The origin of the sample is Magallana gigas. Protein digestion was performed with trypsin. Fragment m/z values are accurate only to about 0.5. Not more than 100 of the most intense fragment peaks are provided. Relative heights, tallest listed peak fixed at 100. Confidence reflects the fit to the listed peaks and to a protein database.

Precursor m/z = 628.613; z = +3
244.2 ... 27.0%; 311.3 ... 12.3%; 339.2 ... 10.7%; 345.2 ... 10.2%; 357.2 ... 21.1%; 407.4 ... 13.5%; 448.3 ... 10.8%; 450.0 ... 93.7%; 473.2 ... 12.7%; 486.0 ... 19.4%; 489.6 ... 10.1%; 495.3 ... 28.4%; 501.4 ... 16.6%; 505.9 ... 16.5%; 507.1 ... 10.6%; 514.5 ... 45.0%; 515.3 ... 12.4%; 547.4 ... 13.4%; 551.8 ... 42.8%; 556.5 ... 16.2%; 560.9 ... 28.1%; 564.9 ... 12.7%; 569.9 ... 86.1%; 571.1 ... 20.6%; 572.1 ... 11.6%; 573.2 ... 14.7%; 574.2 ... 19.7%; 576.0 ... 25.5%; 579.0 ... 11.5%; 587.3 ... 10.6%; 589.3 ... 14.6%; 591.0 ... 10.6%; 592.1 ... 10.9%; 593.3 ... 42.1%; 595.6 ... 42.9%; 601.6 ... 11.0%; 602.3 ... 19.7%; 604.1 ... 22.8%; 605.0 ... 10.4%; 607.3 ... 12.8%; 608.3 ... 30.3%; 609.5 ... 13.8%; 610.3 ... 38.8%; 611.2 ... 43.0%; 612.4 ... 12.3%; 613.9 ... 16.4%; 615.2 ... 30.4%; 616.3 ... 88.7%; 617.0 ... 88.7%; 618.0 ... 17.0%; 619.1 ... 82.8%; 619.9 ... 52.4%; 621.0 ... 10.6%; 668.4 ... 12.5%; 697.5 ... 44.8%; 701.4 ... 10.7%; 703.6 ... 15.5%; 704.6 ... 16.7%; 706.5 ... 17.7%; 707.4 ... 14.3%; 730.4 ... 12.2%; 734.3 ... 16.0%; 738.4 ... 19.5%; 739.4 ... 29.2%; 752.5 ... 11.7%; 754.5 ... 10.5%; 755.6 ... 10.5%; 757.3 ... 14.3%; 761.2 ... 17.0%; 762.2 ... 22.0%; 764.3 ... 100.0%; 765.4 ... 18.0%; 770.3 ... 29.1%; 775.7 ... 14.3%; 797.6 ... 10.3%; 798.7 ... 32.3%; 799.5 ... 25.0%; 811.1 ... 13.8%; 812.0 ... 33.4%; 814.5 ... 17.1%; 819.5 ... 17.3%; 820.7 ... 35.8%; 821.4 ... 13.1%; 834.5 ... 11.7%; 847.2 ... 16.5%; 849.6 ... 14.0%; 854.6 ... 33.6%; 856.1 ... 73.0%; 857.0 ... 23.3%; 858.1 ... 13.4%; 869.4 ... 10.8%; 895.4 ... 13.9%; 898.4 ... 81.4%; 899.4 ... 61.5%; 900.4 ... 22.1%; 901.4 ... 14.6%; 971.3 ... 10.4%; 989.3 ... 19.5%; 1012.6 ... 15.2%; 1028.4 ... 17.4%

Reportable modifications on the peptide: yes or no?
Nope.

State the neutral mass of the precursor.
Taking the proton mass 1.00728 off the m/z and then multiplying by 3 gives 1882.817 Da.

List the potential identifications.
SAWQGDENTMGVNSYPK - secure, 99%

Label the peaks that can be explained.
244.2 [y(2)] | 345.2 [b(3)] | 407.4 [y(3)] | 448.3 [y(8)++] | 473.2 [b(4)] | 495.3 [b(9)++] | 551.8 [b(10)-H2O++] | 560.9 [b(10)++] | 589.3 [b(11)++] | 608.3 [y(5)] | 706.5 [y(13)++] | 739.4 [b(14)++] | 764.3 [y(7)] | 765.4 [y(7) isotope] | 770.3 [y(14)++] | 812.0 [b(15)-H2O++] | 820.7 [b(15)++] | 869.4 [b(16)++] | 895.4 [y(8)] | 989.3 [b(9)]